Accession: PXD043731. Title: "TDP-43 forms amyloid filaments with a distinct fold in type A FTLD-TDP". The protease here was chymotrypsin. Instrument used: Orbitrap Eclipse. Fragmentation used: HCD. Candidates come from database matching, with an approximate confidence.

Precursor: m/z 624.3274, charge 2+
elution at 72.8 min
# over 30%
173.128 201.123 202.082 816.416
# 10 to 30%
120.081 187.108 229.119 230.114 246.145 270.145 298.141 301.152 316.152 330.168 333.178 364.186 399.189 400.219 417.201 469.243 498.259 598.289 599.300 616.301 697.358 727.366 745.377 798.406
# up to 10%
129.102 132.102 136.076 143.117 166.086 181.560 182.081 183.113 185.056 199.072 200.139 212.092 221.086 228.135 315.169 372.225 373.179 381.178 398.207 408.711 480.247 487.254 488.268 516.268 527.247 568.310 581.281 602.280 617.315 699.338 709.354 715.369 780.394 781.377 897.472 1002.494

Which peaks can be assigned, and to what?
y1+ +L: 132.102
y2+ +N: 246.145
y3+ +S: 333.178
b2+ +TV: 201.123
b3+ +E: 330.168
b4+ +S: 417.201
b5+ +V: 516.268
b6+ +T: 617.315
b7+ +Q: 745.377
b8+ +A: 816.416
b10+ +VS: 1002.494
y2-H2O+: 228.135
y2-NH3+: 229.119
y3-H2O+: 315.169
y3-NH3+: 316.152
y7-NH3+: 715.369
b2-H2O+: 183.113
b4-H2O+: 399.189
b5-H2O+: 498.259
b6-H2O+: 599.300
b7-H2O+: 727.366
b8-H2O+: 798.406
b9-H2O+: 897.472
a2+: 173.128
internal SV: 187.108
internal SN: 202.082
internal TQ: 230.114
internal TQA: 301.152
internal VTQA: 400.219

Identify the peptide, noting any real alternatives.
TVESVTQAVSNL - 99%

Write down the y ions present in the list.
y1, y2 and y3.

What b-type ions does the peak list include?
b2, b3, b4, b5, b6, b7, b8 and b10.